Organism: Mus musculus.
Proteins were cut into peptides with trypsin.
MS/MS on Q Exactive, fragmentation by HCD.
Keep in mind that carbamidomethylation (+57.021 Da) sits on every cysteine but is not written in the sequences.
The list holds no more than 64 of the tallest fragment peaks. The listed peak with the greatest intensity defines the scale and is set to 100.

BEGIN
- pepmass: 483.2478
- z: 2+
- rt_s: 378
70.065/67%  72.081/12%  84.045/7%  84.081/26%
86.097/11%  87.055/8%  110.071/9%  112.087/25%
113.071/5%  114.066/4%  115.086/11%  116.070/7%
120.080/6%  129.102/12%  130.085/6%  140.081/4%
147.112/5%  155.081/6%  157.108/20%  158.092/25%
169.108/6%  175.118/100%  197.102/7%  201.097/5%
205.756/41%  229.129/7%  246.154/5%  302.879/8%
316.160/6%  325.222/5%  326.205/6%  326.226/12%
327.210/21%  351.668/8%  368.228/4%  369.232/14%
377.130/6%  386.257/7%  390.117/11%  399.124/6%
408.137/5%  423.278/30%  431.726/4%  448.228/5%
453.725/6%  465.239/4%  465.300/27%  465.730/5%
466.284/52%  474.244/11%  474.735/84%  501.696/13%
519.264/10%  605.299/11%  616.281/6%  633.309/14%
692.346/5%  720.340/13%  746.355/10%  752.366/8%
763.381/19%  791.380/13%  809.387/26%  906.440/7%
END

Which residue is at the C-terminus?
R = arginine.

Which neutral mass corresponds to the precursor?
The expression (m/z − 1.00728) × 2 evaluates to 964.481 Da.

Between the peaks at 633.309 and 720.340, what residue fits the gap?
A difference of 87.031 is observed; it matches serine (S), residue mass 87.032.

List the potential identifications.
RGFSANSAR
Estimated probability: 99%

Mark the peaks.
175.12: y1+, 246.15: y2+, 605.30: y6+, 752.37: y7+, 809.39: y8+, 448.23: b4+, 519.26: b5+, 633.31: b6+, 720.34: b7+, 791.38: b8+, 157.11: y1-H2O+, 158.09: y1-NH3+, 229.13: y2-NH3+, 316.16: y3-NH3+, 197.10: b2-NH3+, 616.28: b6-NH3+, 351.67: b7-H2O++, 692.35: a7+, 763.38: a8+, 474.24: precursor-H2O++, 474.74: precursor-NH3++, 87.06: immonium N, 112.09: immonium R-NH3, 120.08: immonium F